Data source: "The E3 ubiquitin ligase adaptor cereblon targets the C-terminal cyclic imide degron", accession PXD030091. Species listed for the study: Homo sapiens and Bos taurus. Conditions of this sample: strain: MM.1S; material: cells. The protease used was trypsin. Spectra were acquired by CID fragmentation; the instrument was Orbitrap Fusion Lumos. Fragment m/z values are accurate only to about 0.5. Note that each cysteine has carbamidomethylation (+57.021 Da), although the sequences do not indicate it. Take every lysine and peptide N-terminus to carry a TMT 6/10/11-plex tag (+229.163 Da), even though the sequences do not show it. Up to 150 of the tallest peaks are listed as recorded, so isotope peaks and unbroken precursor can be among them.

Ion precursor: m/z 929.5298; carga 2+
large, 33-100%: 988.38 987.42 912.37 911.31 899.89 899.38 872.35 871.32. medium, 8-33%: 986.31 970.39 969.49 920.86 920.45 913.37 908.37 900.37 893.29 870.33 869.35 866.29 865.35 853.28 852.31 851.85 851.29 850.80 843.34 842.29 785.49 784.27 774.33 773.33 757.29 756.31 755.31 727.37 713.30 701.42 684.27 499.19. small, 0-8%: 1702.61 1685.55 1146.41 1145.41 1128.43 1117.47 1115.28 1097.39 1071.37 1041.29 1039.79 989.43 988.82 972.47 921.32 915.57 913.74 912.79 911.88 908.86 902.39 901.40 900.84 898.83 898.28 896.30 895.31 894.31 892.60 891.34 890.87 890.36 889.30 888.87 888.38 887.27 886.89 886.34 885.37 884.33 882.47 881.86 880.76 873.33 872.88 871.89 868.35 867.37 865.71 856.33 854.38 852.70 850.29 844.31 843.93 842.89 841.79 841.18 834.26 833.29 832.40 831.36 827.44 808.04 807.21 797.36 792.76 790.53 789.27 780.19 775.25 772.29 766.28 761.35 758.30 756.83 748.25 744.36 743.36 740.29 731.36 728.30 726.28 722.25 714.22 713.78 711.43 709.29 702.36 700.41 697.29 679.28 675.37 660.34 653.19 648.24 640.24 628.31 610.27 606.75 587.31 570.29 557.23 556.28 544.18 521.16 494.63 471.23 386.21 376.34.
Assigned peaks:
587.31 b1+
713.30 y7+
726.28 b2-NH3+
743.36 b2+
766.28 y8-H2O+
784.27 y8+
842.29 b12++
871.32 y9+
920.45 parent-H2O++
969.49 b4-H2O+
970.39 b4-NH3+
986.31 y10+
987.42 b4+
988.38 b4+ 13C
1097.39 y11-H2O+
1128.43 b6-NH3+
1145.41 b6+
Peptide call: KREDSAPPSSVAR
Chance of being right: 0.99
Molecular formula: C73[13C]8H138N22[15N]2O25
Explained intensity: 24%
Bond coverage: 7 of 12
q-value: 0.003
Species: Homo sapiens
Order not shown by the fragments: P7-A12